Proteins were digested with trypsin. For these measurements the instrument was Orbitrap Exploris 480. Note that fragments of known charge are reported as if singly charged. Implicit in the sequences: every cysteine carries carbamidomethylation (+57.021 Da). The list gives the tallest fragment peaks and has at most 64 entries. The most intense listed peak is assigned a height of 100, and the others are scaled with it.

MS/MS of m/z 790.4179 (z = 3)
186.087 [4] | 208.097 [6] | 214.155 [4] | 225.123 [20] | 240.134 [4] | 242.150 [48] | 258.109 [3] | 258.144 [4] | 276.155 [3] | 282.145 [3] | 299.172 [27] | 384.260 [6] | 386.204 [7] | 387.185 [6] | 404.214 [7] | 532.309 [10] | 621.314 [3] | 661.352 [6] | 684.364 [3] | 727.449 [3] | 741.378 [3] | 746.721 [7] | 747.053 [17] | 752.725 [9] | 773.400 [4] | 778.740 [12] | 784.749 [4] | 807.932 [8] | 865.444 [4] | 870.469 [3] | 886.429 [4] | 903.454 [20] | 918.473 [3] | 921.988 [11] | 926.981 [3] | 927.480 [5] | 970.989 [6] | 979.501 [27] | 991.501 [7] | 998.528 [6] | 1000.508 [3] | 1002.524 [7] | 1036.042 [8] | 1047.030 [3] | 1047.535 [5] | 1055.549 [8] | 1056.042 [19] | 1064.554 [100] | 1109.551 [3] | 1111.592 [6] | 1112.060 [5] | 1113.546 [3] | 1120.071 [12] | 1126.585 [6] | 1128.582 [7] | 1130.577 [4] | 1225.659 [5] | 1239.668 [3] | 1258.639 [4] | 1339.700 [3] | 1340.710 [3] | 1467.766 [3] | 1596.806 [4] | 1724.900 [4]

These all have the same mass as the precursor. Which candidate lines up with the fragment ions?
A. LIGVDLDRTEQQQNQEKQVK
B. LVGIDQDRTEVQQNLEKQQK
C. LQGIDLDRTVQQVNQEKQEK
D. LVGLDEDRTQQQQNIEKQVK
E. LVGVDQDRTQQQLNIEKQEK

Answer: C
How many b and y ions match? 2 for A, 5 for B, 19 for C, 2 for D and 8 for E.

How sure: very high
Ions assigned: int(QG) (186.09) | a2 (214.16) | b2-NH3 (225.12) | b2 (242.15) | int(QE) (258.11) | y2-H2O (258.14) | y2 (276.16) | b3-NH3 (282.15) | b3 (299.17) | y3-H2O (386.20) | y3-NH3 (387.19) | y3 (404.21) | y4 (532.31) | y10-NH3++ (621.31) | y5 (661.35) | b12++ (684.36) | y19+++ (752.73) | prec-NH3+++ (784.75) | y13++ (807.93) | y14++ (865.44) | y7-NH3 (886.43) | y7 (903.45) | y15++ (921.99) | y16-NH3++ (970.99) | y16++ (979.50) | y8 (1002.52) | y17++ (1036.04) | y18-H2O++ (1055.55) | y18-NH3++ (1056.04) | y18++ (1064.55) | y9-NH3 (1113.55) | y19-NH3++ (1120.07) | y19++ (1128.58) | y9 (1130.58) | b11 (1239.67) | y10 (1258.64) | y11-H2O (1339.70) | y11-H2O isotope (1340.71)